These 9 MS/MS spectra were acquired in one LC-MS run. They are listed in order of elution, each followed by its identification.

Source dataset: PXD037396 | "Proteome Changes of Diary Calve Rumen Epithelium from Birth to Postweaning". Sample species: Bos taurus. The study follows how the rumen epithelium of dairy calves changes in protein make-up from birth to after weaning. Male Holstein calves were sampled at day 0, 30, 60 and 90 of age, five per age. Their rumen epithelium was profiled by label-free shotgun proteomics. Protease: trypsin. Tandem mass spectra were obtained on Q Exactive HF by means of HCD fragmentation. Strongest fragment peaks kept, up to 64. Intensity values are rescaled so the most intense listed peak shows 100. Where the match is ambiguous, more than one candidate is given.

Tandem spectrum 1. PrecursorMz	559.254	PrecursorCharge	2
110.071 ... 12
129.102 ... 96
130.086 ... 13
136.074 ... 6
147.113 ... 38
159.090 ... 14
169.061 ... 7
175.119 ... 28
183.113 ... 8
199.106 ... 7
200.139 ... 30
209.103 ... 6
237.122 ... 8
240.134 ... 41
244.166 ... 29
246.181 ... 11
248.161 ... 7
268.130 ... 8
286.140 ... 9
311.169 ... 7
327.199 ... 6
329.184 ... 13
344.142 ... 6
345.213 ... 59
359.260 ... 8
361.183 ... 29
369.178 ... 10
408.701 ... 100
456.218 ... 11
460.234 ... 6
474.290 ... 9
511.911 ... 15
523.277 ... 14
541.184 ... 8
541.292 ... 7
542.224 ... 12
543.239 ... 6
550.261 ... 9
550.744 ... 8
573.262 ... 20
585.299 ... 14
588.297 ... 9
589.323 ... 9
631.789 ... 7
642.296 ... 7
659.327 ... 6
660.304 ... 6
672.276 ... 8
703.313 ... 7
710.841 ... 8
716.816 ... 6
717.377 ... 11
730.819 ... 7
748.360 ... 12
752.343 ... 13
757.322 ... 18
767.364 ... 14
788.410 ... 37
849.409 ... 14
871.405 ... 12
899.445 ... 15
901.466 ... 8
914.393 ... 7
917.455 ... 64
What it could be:
  WDSRPDGER [90%]
Modified residues: none; Bonds covered: 5 of 8; Organism: Bos taurus
What each peak is:
408.701	y7++
361.183	y3+
175.119	y1+
573.262	y5+
757.322	b6+
159.090	W immonium
456.218	int(DSRP)
550.744	precursor-NH3++
914.393	y8-NH3+
642.296	b5+

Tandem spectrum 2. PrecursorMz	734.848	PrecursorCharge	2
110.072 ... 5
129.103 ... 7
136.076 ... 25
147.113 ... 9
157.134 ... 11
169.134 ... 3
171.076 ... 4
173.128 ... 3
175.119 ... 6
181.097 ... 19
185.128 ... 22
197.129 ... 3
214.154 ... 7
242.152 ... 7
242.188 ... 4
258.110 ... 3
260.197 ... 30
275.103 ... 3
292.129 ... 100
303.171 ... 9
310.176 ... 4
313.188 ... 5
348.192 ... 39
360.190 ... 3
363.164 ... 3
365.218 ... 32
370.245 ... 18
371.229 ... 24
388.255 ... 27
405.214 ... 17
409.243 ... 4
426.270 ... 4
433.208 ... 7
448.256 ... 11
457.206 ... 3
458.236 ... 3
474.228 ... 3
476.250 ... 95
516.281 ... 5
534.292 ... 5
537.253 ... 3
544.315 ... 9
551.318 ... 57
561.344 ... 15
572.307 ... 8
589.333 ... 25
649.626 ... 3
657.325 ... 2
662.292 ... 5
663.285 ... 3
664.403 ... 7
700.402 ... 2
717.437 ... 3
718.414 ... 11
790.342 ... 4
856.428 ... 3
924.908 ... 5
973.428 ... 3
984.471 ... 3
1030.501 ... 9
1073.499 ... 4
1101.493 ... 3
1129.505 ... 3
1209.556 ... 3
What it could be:
  AEFHQSIMSQYK [90%]
Modified residues: none; Bonds covered: 4 of 11; Organism: Bos taurus
What each peak is:
136.076	Y immonium
147.113	y1+
129.103	y1-H2O+
110.072	H immonium
310.176	y2+
984.471	y8+
856.428	y7+

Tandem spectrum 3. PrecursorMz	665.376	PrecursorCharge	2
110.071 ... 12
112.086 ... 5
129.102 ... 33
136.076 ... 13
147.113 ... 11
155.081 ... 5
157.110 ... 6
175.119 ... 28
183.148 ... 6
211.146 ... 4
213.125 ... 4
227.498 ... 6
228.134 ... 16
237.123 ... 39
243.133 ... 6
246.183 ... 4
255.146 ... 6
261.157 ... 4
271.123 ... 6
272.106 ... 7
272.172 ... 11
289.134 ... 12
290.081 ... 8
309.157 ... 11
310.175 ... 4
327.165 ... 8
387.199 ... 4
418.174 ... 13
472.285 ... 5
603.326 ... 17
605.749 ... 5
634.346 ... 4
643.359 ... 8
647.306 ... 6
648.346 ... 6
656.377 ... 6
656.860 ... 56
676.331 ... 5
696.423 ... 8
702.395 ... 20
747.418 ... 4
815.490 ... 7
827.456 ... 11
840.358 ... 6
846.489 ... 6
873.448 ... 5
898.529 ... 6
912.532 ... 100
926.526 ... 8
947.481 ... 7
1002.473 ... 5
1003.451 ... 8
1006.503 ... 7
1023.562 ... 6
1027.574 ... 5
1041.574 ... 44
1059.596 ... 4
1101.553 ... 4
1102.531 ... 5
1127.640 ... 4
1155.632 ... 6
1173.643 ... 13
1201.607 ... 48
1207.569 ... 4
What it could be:
  RNNVVLMVTQR [99%]
Modified residues: none; Bonds covered: 9 of 10; Organism: Bos taurus
What each peak is:
656.860	precursor-NH3++
175.119	y1+
1173.643	y10+
309.157	y5-NH3++
827.456	b7+
926.526	b8+
696.423	b6+
656.377	precursor-H2O++
898.529	a8+
157.110	y1-H2O+
846.489	y7+
1155.632	b10+
112.086	R-NH3 immonium
1027.574	b9+
747.418	y6+
1059.596	y9+
1127.640	a10+
387.199	y3-NH3+
Looks chimeric with: KC(cam)EPIVMTVPR, 2+, precursor 665.35. Ions: y2+ 272.172, b2+ 289.134, b3+ 418.174, y4+ 472.285, y5+ 603.326, y6+ 702.395, y8+ 912.532, y9+ 1041.574, y10+ 1201.607

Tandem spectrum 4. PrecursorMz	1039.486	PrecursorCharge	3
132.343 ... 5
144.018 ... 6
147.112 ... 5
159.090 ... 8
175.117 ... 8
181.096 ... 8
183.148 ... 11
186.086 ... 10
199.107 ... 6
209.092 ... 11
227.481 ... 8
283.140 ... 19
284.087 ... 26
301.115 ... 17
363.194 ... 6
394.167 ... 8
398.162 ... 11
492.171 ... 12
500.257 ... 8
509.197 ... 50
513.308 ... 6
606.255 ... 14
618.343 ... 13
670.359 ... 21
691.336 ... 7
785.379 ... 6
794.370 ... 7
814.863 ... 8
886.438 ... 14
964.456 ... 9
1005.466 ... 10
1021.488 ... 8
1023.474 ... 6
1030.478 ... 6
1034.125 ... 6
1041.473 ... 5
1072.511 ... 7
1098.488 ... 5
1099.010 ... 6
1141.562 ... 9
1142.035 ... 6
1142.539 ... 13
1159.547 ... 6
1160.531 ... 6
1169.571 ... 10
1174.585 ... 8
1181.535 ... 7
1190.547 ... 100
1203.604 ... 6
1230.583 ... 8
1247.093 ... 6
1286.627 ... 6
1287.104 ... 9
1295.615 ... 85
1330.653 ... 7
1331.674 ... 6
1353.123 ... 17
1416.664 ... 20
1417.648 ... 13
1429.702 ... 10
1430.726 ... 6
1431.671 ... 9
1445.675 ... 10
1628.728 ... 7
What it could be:
  EPGQDPLPSWRPQPDGEASWTDAVHSTR [99%]
Modified residues: none; Bonds covered: 19 of 27; Organism: Bos taurus
What each peak is:
1190.547	y21++
1295.615	y23++
509.197	b5-H2O+
670.359	y6+
1416.664	y13+
283.140	int(PGQ)
1353.123	y24++
301.115	int(GQD)
606.255	b6-H2O+
886.438	y8+
1142.539	y10-NH3+
209.092	b2-H2O+
398.162	int(PGQD)
186.086	int(GQ)
1445.675	y26++
1005.466	y18++
1287.104	y23-NH3++
394.167	b4-H2O+
175.117	y1+
159.090	W immonium
1230.583	y11+
500.257	y4+
814.863	y15++
1181.535	y21-H2O++
1628.728	y15+
1072.511	y9+
1159.547	y10+
199.107	a2+
1286.627	y23-H2O++
785.379	y7+
1247.093	y22++
1142.035	y20++
363.194	y3+
1098.488	y19++

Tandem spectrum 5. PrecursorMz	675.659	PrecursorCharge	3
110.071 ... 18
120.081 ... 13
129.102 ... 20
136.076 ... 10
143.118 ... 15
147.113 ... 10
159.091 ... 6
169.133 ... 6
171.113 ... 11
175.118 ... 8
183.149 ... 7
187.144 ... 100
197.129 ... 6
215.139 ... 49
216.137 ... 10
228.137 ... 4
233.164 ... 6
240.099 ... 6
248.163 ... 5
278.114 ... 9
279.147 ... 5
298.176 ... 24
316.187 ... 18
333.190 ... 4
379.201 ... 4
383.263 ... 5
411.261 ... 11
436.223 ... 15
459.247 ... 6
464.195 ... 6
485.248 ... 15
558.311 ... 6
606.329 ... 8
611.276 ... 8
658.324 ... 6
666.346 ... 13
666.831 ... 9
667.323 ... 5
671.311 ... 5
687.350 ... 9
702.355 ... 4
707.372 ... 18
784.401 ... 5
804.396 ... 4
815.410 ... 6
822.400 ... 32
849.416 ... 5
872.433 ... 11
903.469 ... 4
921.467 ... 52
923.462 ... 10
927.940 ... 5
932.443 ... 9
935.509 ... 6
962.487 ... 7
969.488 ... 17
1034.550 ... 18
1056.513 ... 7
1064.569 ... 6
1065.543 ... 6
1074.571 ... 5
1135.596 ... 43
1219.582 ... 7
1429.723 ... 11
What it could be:
  AVMEQFHHLPMSFHWK [90%]
Modified residues: none; Bonds covered: 4 of 15; Organism: Bos taurus
What each peak is:
129.102	y1-H2O+
110.071	H immonium
143.118	a2+
120.081	F immonium
171.113	b2+
147.113	y1+
932.443	y7+
159.091	W immonium
927.940	y14++
333.190	y2+
Looks chimeric with: TLTIVDTGIGMTK, 2+, precursor 675.37. Ions: b2+ 215.139, y2+ 248.163, b3+ 316.187, y3+ 379.201, y4+ 436.223, y6+ 606.329, y7+ 707.372, y8+ 822.400, y9+ 921.467, y10+ 1034.550

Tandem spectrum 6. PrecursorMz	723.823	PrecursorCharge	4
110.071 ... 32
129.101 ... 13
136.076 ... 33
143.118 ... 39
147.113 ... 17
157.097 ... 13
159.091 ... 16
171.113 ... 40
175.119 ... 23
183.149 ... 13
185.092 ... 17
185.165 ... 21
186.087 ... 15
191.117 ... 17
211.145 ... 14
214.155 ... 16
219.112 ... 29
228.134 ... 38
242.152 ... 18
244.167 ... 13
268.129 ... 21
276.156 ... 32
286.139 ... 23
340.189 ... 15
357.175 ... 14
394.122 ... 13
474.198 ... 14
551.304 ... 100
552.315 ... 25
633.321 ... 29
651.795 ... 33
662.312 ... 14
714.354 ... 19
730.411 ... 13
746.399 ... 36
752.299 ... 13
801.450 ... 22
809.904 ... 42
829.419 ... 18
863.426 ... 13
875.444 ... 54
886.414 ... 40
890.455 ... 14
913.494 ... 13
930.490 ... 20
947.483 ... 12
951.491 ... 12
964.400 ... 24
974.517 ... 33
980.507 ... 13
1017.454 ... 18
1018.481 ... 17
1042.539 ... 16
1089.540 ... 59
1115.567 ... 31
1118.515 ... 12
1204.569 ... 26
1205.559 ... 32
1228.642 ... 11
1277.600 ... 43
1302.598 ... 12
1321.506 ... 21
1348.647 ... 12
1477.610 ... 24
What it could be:
  YDDLPHYGGMDGVGIPSTMYGDPHAAR [90%]
Modified residues: none; Bonds covered: 10 of 26; Organism: Bos taurus
What each peak is:
551.304	y5+
886.414	y8+
136.076	Y immonium
651.795	y12++
110.071	H immonium
276.156	y5++
1205.559	y11+
219.112	y4-NH3++
1477.610	b14+
175.119	y1+
286.139	int(PST)
1321.506	b12+
268.129	int(PST-H2O)
1017.454	y9+
394.122	b3+
1118.515	y10+
1302.598	y12+

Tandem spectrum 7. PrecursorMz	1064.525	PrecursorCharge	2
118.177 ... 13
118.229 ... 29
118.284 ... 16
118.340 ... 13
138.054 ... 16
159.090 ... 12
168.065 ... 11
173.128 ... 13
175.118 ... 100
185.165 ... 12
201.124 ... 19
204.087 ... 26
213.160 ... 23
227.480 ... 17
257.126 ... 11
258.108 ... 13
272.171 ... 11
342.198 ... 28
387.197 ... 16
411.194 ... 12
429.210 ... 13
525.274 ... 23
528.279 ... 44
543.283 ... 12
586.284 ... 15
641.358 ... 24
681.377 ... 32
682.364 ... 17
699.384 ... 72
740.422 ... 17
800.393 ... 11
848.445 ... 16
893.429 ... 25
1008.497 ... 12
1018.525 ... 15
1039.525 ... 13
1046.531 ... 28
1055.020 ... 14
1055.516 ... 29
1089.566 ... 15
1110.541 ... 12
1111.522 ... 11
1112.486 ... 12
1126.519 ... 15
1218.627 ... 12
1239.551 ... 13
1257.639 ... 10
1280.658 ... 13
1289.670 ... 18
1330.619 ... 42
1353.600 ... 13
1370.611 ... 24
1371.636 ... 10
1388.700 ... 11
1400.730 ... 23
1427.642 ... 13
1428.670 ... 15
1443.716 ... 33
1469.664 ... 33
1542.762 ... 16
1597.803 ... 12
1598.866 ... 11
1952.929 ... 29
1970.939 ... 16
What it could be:
  LVEWIVMQC(cam)GPDVGRPDR with an M+1 precursor [90%]
Modified residues: carbamidomethylation on C9; Bonds covered: 8 of 17
What each peak is:
175.118	y1+
699.384	y6+
528.279	b4+
1469.664	y13-NH3+
681.377	y6-H2O+
1952.929	b17+
1055.516	precursor-NH3++
342.198	b3+
893.429	y15++
1370.611	y12-NH3+
641.358	b5+
525.274	int(PDVGR)
213.160	b2+
682.364	y6-NH3+
740.422	b6+
387.197	y3+
1428.670	b12+
1055.020	precursor-H2O++
429.210	int(EWI)
1239.551	y11-NH3+
159.090	W immonium
185.165	a2+
800.393	y14++

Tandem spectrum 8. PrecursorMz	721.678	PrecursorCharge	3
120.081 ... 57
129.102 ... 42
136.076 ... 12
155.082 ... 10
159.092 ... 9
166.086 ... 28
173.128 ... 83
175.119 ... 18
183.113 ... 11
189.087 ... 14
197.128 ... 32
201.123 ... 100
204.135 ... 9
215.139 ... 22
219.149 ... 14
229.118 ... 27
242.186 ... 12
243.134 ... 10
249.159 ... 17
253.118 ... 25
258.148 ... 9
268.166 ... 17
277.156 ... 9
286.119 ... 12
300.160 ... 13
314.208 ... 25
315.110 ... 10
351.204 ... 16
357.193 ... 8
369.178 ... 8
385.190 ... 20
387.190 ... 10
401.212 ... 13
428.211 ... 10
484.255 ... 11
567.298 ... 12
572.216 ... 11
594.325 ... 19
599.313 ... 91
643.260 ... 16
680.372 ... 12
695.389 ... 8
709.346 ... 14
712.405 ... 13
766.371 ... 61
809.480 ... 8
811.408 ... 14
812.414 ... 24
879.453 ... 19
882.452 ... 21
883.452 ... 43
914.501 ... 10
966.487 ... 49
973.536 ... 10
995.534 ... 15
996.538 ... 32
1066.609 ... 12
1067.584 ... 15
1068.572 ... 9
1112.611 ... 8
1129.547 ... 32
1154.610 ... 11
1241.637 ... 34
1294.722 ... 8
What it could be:
  EIVETWEESSGGFLPTPER [90%]
Modified residues: none; Bonds covered: 5 of 18; Organism: Bos taurus
What each peak is:
599.313	y5+
120.081	F immonium
314.208	a3+
215.139	a2+
175.119	y1+
712.405	y6+
401.212	y3+
300.160	y5++
484.255	y4-H2O+
243.134	b2+
159.092	W immonium

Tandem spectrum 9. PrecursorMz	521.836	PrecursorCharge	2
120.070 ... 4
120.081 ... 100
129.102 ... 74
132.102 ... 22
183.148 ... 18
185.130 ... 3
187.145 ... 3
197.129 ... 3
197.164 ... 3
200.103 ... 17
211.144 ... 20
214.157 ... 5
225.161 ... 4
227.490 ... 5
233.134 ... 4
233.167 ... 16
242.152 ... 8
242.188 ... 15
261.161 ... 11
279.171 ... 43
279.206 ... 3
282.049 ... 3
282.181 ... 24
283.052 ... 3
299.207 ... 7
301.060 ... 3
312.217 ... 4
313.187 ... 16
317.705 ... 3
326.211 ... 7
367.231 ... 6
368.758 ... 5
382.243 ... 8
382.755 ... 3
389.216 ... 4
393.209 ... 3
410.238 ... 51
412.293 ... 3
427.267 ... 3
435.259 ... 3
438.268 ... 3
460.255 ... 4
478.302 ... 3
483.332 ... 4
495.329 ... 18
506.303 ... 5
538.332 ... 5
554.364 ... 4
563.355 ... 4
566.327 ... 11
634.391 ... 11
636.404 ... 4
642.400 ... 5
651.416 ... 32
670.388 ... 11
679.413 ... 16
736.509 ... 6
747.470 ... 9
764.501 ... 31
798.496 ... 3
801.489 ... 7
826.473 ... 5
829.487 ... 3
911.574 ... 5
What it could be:
  LKPLAQLFL [90%]
Modified residues: none; Bonds covered: 4 of 8
What each peak is:
120.081	F immonium
410.238	int(PLAQ)
279.171	y2+
651.416	b6+
764.501	b7+
282.181	int(PLA)
132.102	y1+
313.187	int(LAQ)
242.188	b2+
634.391	b6-NH3+
670.388	int(PLAQLF)
261.161	y2-H2O+
747.470	b7-NH3+
801.489	y7+
326.211	b6++
736.509	a7+
911.574	b8+
389.216	int(QLF)
460.255	int(AQLF)
225.161	b2-NH3+
317.705	b6-NH3++
382.755	b7++